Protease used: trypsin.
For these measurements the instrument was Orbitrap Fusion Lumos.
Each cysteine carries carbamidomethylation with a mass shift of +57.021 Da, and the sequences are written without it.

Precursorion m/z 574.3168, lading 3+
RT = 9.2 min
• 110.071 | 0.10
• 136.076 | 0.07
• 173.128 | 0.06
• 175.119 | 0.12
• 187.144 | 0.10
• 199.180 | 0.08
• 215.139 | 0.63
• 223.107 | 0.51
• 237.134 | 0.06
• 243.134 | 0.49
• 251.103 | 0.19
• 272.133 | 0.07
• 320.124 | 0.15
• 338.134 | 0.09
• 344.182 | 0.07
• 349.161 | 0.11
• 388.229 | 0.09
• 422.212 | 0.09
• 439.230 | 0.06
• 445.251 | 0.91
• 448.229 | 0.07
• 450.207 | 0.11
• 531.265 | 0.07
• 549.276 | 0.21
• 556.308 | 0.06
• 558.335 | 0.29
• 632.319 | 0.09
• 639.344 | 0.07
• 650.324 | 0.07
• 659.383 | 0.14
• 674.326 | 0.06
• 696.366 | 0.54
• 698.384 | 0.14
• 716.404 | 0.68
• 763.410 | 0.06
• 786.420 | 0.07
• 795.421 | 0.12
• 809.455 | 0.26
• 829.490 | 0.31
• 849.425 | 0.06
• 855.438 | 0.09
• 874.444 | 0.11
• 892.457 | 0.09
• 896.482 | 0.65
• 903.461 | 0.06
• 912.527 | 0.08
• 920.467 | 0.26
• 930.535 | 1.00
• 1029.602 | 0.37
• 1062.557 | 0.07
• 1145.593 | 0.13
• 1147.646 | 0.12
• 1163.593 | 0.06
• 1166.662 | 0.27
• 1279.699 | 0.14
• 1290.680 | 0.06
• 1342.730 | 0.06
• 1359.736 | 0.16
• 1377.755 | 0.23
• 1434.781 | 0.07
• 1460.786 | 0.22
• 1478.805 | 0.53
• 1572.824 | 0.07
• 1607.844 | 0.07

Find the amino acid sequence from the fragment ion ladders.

The precursor is at m/z 574.3168, its charge is 3+, and its neutral mass is 1719.929 Da.

y series, C-terminal end first, starting from the mass of water plus a proton (19.018):
y1 175.119: +156.101 = R
y3 388.229: +213.110 = a gap (could be G + R, or N + V, in either order)
y4 445.251: +57.022 = G
y5 558.335: +113.084 = L/I
y6 659.383: +101.048 = T
y7 716.404: +57.021 = G
y8 829.490: +113.086 = L/I
y9 930.535: +101.045 = T
y10 1029.602: +99.067 = V
y11 1166.662: +137.060 = H
y13 1377.755: +211.093 = a gap (could be N + P, in either order)
y14 1478.805: +101.050 = T
y15 1607.844: +129.039 = E
MH+ exceeds the last y ion by 113.09, corresponding to L/I

Take a proton (1.007) as the start and read the b series from the N-terminus:
b2 243.134: +242.127 = a gap (could be E + L/I, or K + N, in either order)
b3 344.182: +101.048 = T
b 892.457: +548.275 = residues left unassigned
b 1062.557: +170.100 = a gap (could be A + V, or G + L/I, in either order)
b 1163.593: +101.036 = T

Putting the steps together: LET[211.093 Da]HVTLGTLG[213.110 Da]R. This is not a full sequence. L is written for L/I.

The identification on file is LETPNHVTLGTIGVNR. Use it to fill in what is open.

211.093 Da is PN, whose residues add up to 211.096.
213.110 Da is VN, whose residues add up to 213.111.
Its calculated mass is 1719.927 Da, and the precursor gives 1719.929.

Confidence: confident
Assignments: 175.119 = y(1), 388.229 = y(3), 445.251 = y(4), 558.335 = y(5), 659.383 = y(6), 716.404 = y(7), 829.490 = y(8), 930.535 = y(9), 1029.602 = y(10), 1166.662 = y(11), 1377.755 = y(13), 1478.805 = y(14), 1607.844 = y(15), 243.134 = b(2), 344.182 = b(3), 892.457 = b(8), 1062.557 = b(10), 1163.593 = b(11), 272.133 = y(2)-NH3, 912.527 = y(9)-H2O, 1359.736 = y(13)-H2O, 1460.786 = y(14)-H2O, 795.421 = y(15)-H2O++, 674.326 = b(6)-H2O, 874.444 = b(8)-H2O, 1145.593 = b(11)-H2O, 215.139 = a(2), 237.134 = int(HV), 349.161 = int(PNH), 448.229 = int(PNHV), 450.207 = int(TPNH), 549.276 = int(PNHVT), 110.071 = imm(H)
Probable second peptide in the scan: SYSLGSIYTR (2+, m/z 573.79): 251.103 = b(2), 338.134 = b(3), 439.230 = y(3), 639.344 = y(5), 696.366 = y(6), 809.455 = y(7), 896.482 = y(8)